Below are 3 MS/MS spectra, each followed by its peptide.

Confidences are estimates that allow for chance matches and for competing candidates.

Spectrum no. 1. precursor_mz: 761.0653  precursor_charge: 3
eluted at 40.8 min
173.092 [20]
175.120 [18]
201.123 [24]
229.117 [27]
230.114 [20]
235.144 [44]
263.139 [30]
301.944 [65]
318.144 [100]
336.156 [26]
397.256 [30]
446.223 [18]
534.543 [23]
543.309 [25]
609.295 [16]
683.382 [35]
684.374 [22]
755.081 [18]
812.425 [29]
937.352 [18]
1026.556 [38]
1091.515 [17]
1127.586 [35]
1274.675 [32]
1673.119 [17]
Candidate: ATYVVESTGVFTTIEGASAHLK [90%]
Precursor mass error: +4.5 ppm
Explained peaks: 318.144 b3-H2O+; 235.144 int YV-CO; 1026.556 y10+; 683.382 y7+; 1274.675 y12+; 263.139 int YV; 397.256 y3+; 812.425 y8+; 229.117 int VE; 336.156 b3+; 201.123 int VE-CO; 230.114 int ASA; 173.092 b2+

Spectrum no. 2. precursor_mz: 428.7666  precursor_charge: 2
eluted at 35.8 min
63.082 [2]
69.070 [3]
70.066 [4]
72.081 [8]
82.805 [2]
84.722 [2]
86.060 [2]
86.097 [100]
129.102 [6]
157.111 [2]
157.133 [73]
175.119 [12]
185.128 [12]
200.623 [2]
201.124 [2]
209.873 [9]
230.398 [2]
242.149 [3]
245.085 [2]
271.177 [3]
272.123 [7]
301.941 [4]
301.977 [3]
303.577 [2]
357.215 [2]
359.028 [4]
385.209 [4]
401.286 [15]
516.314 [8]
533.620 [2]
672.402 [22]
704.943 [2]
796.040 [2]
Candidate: AIGVDLLR [95%]
Precursor mass error: +1.0 ppm; Protein: 26 kDa endochitinase 1 (P11955)
Explained peaks: 86.097 immonium L/I; 157.133 a2+; 672.402 y6+; 401.286 y3+; 175.119 y1+; 185.128 b2+; 516.314 y4+; 72.081 immonium V; 272.123 int GVD; 385.209 int IGVD; 271.177 y2-NH3+; 242.149 b3+

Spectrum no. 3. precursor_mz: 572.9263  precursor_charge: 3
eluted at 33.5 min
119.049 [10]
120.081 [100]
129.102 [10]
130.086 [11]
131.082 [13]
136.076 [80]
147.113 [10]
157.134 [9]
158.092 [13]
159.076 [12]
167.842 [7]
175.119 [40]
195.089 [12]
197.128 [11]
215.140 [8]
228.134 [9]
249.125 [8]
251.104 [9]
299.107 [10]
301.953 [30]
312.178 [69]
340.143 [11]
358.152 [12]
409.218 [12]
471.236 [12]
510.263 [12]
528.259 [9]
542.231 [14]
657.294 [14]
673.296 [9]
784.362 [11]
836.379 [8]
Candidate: HGYIGEFEEIDDHR [99%]
Precursor mass error: +1.8 ppm; Protein: 40S ribosomal protein S22 (G6F51_006489, A0A9P6YBG7)
Explained peaks: 120.081 immonium F; 136.076 immonium Y; 312.178 y2+; 175.119 y1+; 657.294 b6+; 542.231 y4+; 158.092 y1-NH3+; 195.089 b2+; 358.152 b3+; 471.236 b4+; 340.143 b3-H2O+; 784.362 y6+; 528.259 b5+

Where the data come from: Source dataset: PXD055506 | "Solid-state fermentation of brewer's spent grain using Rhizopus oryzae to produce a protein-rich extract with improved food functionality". Organisms in this study: Hordeum vulgare and Rhizopus arrhizus. Brewer's spent grain, a brewing side stream, was fermented in solid state with the edible fungus Rhizopus oryzae to make a protein-rich extract for food use. Proteomics characterised the protein composition of raw and fermented spent grain and of protein extracts made from fermented and non-fermented grain, including different fermentation times. Sample conditions: treatment: solid-state fermentation with Rhizopus oryzae. Proteins were subjected to digestion with trypsin. The instrument was Q Exactive HF, and the fragmentation method was HCD.